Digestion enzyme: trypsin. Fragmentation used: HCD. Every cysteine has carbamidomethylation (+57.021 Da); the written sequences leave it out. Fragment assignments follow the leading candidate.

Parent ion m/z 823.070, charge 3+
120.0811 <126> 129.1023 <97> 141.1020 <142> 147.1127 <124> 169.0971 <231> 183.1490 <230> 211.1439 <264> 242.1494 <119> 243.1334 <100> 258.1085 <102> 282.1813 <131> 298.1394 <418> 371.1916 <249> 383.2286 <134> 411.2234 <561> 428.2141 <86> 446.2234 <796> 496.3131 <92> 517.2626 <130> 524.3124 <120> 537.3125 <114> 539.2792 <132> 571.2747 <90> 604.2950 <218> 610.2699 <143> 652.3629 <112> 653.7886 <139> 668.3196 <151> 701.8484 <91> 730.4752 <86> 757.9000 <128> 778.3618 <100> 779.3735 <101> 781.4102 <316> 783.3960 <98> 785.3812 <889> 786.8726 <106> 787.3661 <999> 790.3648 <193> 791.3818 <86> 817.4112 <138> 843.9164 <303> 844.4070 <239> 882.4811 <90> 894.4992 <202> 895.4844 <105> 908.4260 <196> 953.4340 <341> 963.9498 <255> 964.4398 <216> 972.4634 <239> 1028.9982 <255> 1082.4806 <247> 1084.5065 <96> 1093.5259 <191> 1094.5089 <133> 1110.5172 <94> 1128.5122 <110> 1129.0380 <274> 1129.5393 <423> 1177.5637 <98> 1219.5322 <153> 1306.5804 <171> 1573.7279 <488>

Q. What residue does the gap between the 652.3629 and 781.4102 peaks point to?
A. Difference 129.0473, in line with glutamate (E) (residue mass 129.0426).

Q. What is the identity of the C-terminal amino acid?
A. K, lysine.

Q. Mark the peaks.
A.
129.10  y1-H2O
141.10  internal-PA-CO
147.11  y1
169.10  internal-PA
183.15  a2
211.14  b2
242.15  internal-LQ
243.13  internal-EL
258.11  internal-QE
282.18  b3
298.14  internal-PAE
371.19  internal-ELQ
383.23  a4
411.22  b4
428.21  y4-H2O
446.22  y4
496.31  a5
517.26  y5
524.31  b5
539.28  internal-PAELQ
604.30  y6
610.27  y10++
652.36  b6
653.79  y11++
757.90  b14++
778.36  y14-H2O++
781.41  b7
785.38  y21+++
787.37  y14++
790.36  y7
817.41  precursor-NH3+++
843.92  y15++
894.50  b8
908.43  y16++
953.43  y8
963.95  y17-NH3++
972.46  y17++
1029.00  y18++
1082.48  y9
1084.51  y19-H2O++
1093.53  y19++
1129.04  y20++
1129.54  y20++ 13C
1177.56  y21++
1219.53  y10
1306.58  y11
1573.73  y14

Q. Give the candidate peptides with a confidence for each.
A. LPAELQELPGLSHQ[+0.9840]YWSAPSDK - good, 90%